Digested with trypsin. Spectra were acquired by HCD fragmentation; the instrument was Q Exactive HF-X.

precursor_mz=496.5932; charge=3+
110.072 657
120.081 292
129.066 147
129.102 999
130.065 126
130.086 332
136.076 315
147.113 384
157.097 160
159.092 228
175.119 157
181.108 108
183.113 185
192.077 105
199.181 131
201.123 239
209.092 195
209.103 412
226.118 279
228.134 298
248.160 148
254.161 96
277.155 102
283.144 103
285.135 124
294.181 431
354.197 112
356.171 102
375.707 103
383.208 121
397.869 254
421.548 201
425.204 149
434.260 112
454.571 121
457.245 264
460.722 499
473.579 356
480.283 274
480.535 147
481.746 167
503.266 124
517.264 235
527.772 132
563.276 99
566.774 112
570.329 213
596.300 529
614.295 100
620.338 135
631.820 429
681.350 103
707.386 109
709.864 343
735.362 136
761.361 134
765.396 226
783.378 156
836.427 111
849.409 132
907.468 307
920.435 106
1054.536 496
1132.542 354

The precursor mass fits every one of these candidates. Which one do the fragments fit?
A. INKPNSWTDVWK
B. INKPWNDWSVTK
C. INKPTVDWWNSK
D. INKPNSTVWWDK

Selected: B, INKPWNDWSVTK.

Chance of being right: 0.99
Fragment assignments: 129.102: y1-H2O, 130.086: y1-NH3, 147.113: y1, 159.092: immonium W, 228.134: b2, 248.160: y2, 425.204: y7 2+, 434.260: y4, 566.774: y9 2+, 620.338: y5, 735.362: y6, 849.409: y7, 1132.542: y9